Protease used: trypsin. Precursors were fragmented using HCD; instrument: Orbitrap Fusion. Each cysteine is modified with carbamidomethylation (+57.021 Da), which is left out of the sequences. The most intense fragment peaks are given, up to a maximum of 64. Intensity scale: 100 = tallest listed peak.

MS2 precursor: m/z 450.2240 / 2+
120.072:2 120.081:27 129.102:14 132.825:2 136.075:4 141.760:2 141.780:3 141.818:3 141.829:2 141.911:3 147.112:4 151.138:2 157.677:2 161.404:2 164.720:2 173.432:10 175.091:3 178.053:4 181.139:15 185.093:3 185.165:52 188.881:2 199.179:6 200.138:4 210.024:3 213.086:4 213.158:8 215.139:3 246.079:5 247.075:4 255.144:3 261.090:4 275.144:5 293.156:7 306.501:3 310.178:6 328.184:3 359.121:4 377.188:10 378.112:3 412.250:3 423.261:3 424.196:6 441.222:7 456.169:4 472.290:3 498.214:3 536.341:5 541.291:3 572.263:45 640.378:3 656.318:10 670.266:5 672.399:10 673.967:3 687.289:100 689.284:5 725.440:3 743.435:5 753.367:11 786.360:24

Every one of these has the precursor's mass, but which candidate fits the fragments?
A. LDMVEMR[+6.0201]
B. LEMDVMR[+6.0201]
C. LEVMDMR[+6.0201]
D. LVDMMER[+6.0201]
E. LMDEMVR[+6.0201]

D (LVDMMER[+6.0201]). Ion matches (b and y): 3 for A, 2 for B, 2 for C, 8 for D and 2 for E.

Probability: 0.99
Matched peaks: 181.139: y_1 +R[+6.0201] | 310.178: y_2 +E | 441.222: y_3 +M | 572.263: y_4 +M | 687.289: y_5 +D | 786.360: y_6 +V | 213.158: b_2 +LV | 328.184: b_3 +D | 293.156: y_2-NH3 | 424.196: y_3-NH3 | 670.266: y_5-NH3 | 185.165: a_2 | 247.075: int. DM | 261.090: int. ME | 378.112: int. DMM